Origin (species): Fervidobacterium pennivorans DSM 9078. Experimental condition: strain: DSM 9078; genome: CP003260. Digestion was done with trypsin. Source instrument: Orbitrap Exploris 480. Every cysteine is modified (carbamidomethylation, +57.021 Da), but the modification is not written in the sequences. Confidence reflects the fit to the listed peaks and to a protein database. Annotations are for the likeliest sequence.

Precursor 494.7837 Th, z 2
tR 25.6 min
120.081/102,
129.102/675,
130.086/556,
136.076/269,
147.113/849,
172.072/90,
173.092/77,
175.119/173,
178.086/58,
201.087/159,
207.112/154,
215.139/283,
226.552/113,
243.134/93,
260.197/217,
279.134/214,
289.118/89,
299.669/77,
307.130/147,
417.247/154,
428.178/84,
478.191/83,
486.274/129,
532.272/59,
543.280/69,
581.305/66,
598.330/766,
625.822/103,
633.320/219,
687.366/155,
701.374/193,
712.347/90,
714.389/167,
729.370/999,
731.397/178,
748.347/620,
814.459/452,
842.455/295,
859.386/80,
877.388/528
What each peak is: y1-H2O 129.10; y1-NH3 130.09; y1 147.11; int(AE-CO) 173.09; int(AE) 201.09; y2 260.20; b5²⁺ 299.67; precursor-NH3²⁺ 486.27; b5-NH3 581.31; b5 598.33; a6 701.37; b6-NH3 712.35; b6 729.37; a7 814.46; b7 842.46
Sequence: QRIAEMIK
Conf.: 90%
Elemental formula: C42H77N13O12S
Theoretical neutral mass: 987.5535 Da
Mass error: -0.7 ppm
Intensity explained: 57%
Bond coverage: 3 of 7
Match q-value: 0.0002
Measured neutral mass: 987.553 Da
Likely interfering peptide: IEDTDLER (2+, m/z 495.74): y1 175.12; b2 243.13; y3 417.25; y4 532.27; y5 633.32; y6 748.35; y7 877.39